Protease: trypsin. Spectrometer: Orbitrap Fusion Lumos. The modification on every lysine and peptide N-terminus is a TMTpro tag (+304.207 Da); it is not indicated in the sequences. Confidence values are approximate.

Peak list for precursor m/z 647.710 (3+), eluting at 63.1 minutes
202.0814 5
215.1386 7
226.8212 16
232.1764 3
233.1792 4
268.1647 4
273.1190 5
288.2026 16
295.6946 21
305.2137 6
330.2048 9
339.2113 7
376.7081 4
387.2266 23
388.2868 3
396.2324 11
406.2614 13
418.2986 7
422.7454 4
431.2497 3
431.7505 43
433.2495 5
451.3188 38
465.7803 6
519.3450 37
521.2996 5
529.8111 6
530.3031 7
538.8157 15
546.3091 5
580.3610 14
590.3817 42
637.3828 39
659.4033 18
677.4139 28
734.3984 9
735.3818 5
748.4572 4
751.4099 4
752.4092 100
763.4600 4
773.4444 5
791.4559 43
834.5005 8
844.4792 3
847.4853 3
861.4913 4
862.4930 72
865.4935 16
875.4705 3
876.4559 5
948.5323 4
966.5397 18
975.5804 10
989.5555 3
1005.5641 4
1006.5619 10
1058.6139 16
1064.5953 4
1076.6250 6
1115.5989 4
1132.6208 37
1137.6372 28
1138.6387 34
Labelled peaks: 752.4092 y4, 862.4930 b6, 791.4559 b5, 590.3817 b3, 637.3828 y3, 451.3188 y1, 519.3450 b2, 677.4139 b4, 659.4033 b4-H2O, 966.5397 y6, 865.4935 y5, 1058.6139 b8-H2O, 580.3610 y2, 406.2614 b1, 975.5804 b7, 734.3984 y4-H2O, 834.5005 a6, 215.1386 internal-IT, 305.2137 cleaved tag, 1076.6250 b8, 773.4444 b5-H2O, 433.2495 y5++, 202.0814 internal-SN, 735.3818 y4-NH3, 273.1190 internal-ASN, 763.4600 a5, 948.5323 y6-H2O, 376.7081 y4++, 847.4853 y5-H2O, 844.4792 b6-H2O
Putative peptide: TIASNAITIN(deam)GEK - 0.99
Modified residues: deamidation on N10
Monoisotopic mass: 1940.1076 Da
Matched intensity: 62%
Cleavages seen: 12 of 12
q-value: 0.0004
Order not shown by the fragments: none